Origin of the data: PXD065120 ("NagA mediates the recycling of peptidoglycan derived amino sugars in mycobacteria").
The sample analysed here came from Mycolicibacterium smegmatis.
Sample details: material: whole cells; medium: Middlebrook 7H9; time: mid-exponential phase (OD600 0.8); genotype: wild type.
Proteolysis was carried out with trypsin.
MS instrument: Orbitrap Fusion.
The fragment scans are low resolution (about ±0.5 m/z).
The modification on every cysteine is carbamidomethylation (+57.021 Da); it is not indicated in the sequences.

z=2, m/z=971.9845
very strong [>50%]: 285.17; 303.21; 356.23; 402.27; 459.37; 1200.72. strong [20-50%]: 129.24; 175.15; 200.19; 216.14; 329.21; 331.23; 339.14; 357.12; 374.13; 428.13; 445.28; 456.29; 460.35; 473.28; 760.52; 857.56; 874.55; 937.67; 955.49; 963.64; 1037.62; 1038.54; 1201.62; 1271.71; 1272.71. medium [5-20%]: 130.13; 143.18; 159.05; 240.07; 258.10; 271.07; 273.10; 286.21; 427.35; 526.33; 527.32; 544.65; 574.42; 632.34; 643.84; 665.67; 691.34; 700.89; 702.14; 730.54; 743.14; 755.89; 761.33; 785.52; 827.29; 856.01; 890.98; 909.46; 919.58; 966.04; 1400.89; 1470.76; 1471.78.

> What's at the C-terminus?
Lysine, i.e. K.

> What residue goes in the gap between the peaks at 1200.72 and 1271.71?
Measured gap 70.99 versus residue mass 71.04: a match to alanine (A).

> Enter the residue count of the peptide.
It has 18 residues.

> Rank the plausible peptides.
- TNSAVAQAYYNSVDGVRK	very likely

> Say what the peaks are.
129.24 y1-H2O
216.14 b2
285.17 b3-H2O or y2-H2O
303.21 b3 or y2
356.23 b4-H2O
374.13 b4
402.27 y3
445.28 a5
456.29 b5-NH3
459.37 y4
460.35 y4 isotope
473.28 b5
526.33 b6-H2O
527.32 b6-NH3
574.42 y5
760.52 y7
761.33 y7 isotope
785.52 y14++
874.55 y8
1037.62 y9
1038.54 y9 isotope
1200.72 y10
1201.62 y10 isotope
1271.71 y11
1272.71 y11 isotope
1470.76 y13
1471.78 y13 isotope